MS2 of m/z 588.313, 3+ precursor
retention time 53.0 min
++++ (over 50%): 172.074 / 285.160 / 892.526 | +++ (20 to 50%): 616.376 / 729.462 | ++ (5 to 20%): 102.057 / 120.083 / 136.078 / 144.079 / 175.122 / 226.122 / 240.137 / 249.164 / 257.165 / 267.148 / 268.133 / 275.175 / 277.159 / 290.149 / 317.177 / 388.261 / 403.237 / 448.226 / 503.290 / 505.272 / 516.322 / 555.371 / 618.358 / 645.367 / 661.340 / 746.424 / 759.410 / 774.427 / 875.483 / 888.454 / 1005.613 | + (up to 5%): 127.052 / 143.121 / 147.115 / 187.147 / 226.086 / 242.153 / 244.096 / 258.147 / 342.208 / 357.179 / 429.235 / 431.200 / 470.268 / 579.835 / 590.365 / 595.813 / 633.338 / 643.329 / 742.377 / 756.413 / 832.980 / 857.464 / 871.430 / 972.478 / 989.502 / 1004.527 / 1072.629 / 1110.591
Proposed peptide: EDRFLLTENELLDR
Probability: 99%
Calculated mass: 1761.8897 Da
Matched intensity: 24%
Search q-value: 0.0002
Source protein: ATP-dependent zinc metalloprotease FtsH (ftsH, A0A1D2KGM4)
Location: 472-485
Protein's organism: Brochothrix thermosphacta
Order not shown by the fragments: E1-L5
Marked peaks: y1 +R at 175.122; y2 +D at 290.149; y3 +L at 403.237; y4 +L at 516.322; y5 +E at 645.367; y6 +N at 759.410; y7 +E at 888.454; y8 +T at 989.502; b5 at 661.340; b6 +L at 774.427; b7 +T at 875.483; b8 +E at 1004.527; y6-NH3 at 742.377; y7-NH3 at 871.430; y8-NH3 at 972.478; b5-H2O at 643.329; b6-H2O at 756.413; b7-H2O at 857.464; b7-H2O 2+ at 429.235; a1 at 102.057; int(LLD) at 342.208; int(NEL) at 357.179; int(NELL) at 470.268; imm(F) at 120.083
Likely also present: NGIYIIDLQK [z=2] - y1 at 147.115; b2 at 172.074; y2 at 275.175; b3 at 285.160; y3 at 388.261; b4 at 448.226; y4 at 503.290; y5 at 616.376; y6 at 729.462; y7 at 892.526; y8 at 1005.613

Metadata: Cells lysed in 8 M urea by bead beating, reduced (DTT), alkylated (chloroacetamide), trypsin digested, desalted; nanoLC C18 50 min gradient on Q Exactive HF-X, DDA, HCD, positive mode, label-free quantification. Sample conditions: material: bacterial cells; medium: meat simulation medium; time: exponential growth phase. Protein cleavage by trypsin. Note that the data were acquired on Q Exactive HF-X with HCD fragmentation.